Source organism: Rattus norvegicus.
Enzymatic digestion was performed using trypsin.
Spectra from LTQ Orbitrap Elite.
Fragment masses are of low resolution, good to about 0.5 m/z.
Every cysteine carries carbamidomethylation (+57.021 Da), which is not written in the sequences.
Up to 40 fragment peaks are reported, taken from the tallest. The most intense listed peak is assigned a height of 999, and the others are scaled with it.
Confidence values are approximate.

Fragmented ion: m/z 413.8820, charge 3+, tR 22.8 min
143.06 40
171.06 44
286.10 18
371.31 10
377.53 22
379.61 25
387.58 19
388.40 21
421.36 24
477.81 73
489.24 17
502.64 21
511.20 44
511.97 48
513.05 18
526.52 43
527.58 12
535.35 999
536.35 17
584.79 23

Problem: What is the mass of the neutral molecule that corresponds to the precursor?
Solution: 1238.624 Da, obtained as 3 × (m/z − 1.00728).

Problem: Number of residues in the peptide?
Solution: 12 amino acid residues.

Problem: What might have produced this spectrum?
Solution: AVDLSHQPSASK
Posterior probability: 99%

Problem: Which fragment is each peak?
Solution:
143.06	a2+
171.06	b2+
377.53	y7++
421.36	y8++
477.81	y9++
535.35	y10++
584.79	y11++

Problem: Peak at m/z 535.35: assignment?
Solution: m/z 535.35 corresponds to y10++, i.e. the last 10 residues (DLSHQPSASK), charge 2+.

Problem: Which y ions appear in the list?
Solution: y7, y8, y9, y10 and y11.

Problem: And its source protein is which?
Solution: Nitric oxide synthase 1 (Nos1, P29476), residues 132 to 143.

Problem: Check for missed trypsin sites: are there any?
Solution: Zero.